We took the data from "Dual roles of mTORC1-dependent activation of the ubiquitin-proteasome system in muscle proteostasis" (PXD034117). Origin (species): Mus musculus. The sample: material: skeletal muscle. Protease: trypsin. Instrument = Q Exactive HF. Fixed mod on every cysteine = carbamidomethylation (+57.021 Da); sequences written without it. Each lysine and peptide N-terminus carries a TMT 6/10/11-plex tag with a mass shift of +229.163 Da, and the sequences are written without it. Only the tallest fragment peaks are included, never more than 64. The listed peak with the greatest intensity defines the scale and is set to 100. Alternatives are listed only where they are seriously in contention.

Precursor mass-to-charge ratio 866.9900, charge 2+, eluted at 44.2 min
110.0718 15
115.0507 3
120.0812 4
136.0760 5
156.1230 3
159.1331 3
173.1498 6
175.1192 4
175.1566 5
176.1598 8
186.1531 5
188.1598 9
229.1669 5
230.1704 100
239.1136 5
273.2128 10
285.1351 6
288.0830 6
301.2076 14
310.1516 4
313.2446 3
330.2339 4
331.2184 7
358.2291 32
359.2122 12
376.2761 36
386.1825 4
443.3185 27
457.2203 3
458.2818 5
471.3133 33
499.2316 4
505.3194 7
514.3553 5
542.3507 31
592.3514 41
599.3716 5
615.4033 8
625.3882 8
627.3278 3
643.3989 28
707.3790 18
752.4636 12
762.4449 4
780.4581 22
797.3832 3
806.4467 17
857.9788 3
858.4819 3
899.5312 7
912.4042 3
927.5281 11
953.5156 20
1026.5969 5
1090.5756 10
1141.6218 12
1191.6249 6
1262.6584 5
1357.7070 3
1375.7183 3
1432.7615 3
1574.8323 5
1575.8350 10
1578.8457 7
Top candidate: AGIATHFVDSEK
How sure: confident
Runners-up: none close
Modifications: only the fixed ones | Chemical formula: C72[13C]8H127N17[15N]2O23 | Explained intensity: 83% | Bonds covered: 11 of 11 | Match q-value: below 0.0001 | Taxon: Mus musculus | Neutral mass: 1731.965 Da | Stretches of unproven order: none
Assigned peaks: 230.17 [cleaved tag], 592.35 [y3], 376.28 [y1], 471.31 [b3], 358.23 [b2], 542.35 [b4], 643.40 [b5], 443.32 [a3], 780.46 [b6], 953.52 [y6], 707.38 [y4], 806.45 [y5], 110.07 [imm. H], 301.21 [b1], 752.46 [a6], 1141.62 [b9], 927.53 [b7], 273.21 [a1], 1090.58 [y7], 615.40 [a5], 625.39 [b5-H2O], 505.32 [y2], 899.53 [a7], 1191.62 [y8], 285.14 [int. HF], 1262.66 [y9], 1026.60 [b8], 514.36 [a4], 239.11 [int. TH], 762.44 [b6-H2O], 310.15 [int. ATH], 330.23 [a2], 386.18 [int. THF], 120.08 [imm. F], 499.23 [int. HFVD], 858.48 [precursor-H2O^2 isotope], 457.22 [int. ATHF], 857.98 [precursor-H2O^2], 1432.76 [y11], 1357.71 [b11]